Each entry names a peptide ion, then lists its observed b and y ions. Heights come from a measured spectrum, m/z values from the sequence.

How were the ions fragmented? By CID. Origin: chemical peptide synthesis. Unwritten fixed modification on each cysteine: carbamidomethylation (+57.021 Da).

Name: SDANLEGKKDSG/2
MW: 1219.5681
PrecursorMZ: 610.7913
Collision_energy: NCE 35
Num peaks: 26
203.0663 4 b2
274.1034 4 b3
278.0983 2 y3
296.1585 1 y6^2
388.1463 7 b4
406.1932 11 y4
408.1983 3 b8^2
417.2218 2 y8^2
472.2458 3 b9^2
474.2433 11 y9^2
501.2303 16 b5
509.7618 100 y10^2
529.7593 37 b10^2
534.2882 7 y5
567.2753 15 y11^2
573.2753 61 b11^2
591.3097 31 y6
630.2729 5 b6
687.2944 2 b7
720.3522 19 y7
815.3893 5 b8
833.4363 11 y8
943.4843 8 b9
947.4792 5 y9
1018.5164 5 y10
1058.5112 3 b10

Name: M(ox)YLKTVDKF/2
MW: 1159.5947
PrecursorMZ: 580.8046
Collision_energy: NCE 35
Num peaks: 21
166.0863 2 y1
294.1812 36 y2
305.1658 1 y5^2
311.1060 37 b2
327.1700 1 b5^2
369.2133 1 y6^2
409.2082 14 y3
424.1901 51 b3
425.7553 7 y7^2
498.2652 82 b8^2
507.2870 73 y8^2
508.2766 5 y4
552.2850 7 b4
609.3243 22 y5
653.3327 9 b5
737.4192 37 y6
752.4011 33 b6
850.5033 36 y7
867.4280 100 b7
995.5230 9 b8
1013.5666 4 y8

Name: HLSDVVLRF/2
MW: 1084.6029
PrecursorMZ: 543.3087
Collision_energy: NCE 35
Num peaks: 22
166.0863 2 y1
227.1082 1 b4^2
251.1503 51 b2
317.2078 1 y5^2
322.1874 2 y2
326.1767 1 b6^2
338.1823 2 b3
374.7213 1 y6^2
418.2372 1 y7^2
435.2714 5 y3
453.2092 9 b4
460.7693 23 b8^2
474.7793 1 y8^2
534.3398 60 y4
552.2776 2 b5
633.4083 16 y5
651.3461 3 b6
748.4352 10 y6
764.4301 2 b7
835.4672 100 y7
920.5312 1 b8
948.5513 19 y8

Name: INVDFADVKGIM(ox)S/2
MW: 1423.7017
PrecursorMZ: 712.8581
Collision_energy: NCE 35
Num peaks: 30
228.1343 22 b2
253.0853 20 y2
327.2027 12 b3
366.1693 2 y3
383.1942 2 y7^2
423.1908 8 y4
442.2296 19 b4
492.2469 4 y9^2
501.7664 10 b9^2
530.2771 6 b10^2
551.2858 91 y5
586.8192 5 b11^2
589.2980 32 b5
599.2946 24 y11^2
650.3542 37 y6
656.3161 52 y12^2
660.3351 65 b6
660.3369 65 b12^2
765.3811 72 y7
775.3621 21 b7
836.4182 100 y8
874.4305 45 b8
983.4866 69 y9
1002.5255 30 b9
1059.5470 6 b10
1098.5135 79 y10
1172.6310 65 b11
1197.5820 48 y11
1311.6249 3 y12
1319.6664 1 b12

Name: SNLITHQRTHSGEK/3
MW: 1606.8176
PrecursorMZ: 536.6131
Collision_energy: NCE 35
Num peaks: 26
167.0921 1 y3^2
202.0822 23 b2
276.1554 1 y2
279.1375 1 y5^2
315.1663 19 b3
333.1768 1 y3
407.7119 4 y7^2
420.2089 3 y4
428.2504 4 b4
471.7412 11 y8^2
475.7620 3 b8^2
526.2858 20 b9^2
529.2980 4 b5
540.2707 1 y9^2
557.2678 2 y5
590.7945 73 y10^2
594.8152 3 b10^2
638.3312 13 b11^2
647.3365 100 y11^2
658.3155 2 y6
666.3569 3 b6
703.8786 91 y12^2
731.3633 29 b13^2
794.4155 1 b7
814.4166 1 y7
942.4752 1 y8

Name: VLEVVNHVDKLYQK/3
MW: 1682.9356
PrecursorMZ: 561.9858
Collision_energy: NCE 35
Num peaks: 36
213.1598 38 b2
219.6210 1 y3^2
275.1714 1 y2
276.1630 1 y4^2
340.2105 4 y5^2
342.2024 14 b3
396.2242 1 b7^2
397.7240 1 y6^2
438.2347 3 y3
441.2708 7 b4
445.7584 1 b8^2
447.2582 3 y7^2
503.2718 1 b9^2
515.7877 3 y8^2
540.3392 4 b5
551.3188 3 y4
567.3193 1 b10^2
572.8091 8 y9^2
622.3433 37 y10^2
654.3821 2 b6
671.8775 65 y11^2
679.4138 8 y5
705.3930 1 b12^2
769.4223 3 b13^2
791.4410 1 b7
792.9409 100 y13^2
794.4407 18 y6
890.5094 1 b8
893.5091 2 y7
1005.5364 2 b9
1030.5680 1 y8
1133.6313 1 b10
1144.6110 1 y9
1243.6793 1 y10
1246.7155 1 b11
1409.7787 1 b12

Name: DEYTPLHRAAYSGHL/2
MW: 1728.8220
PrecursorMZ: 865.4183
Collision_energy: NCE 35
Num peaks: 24
245.0768 1 b2
269.1608 5 y2
326.1823 5 y3
408.1401 4 b3
413.2143 10 y4
506.2596 2 y9^2
506.7460 2 b8^2
509.1878 6 b4
542.2645 1 b9^2
576.2776 14 y5
606.2406 2 b5
611.3280 41 y11^2
647.3148 7 y6
659.3148 4 b11^2
661.8518 20 y12^2
702.8307 3 b12^2
718.3519 12 y7
719.3246 7 b6
731.3415 6 b13^2
743.3835 37 y13^2
799.8710 100 b14^2
807.9048 79 y14^2
856.3835 53 b7
874.4530 16 y8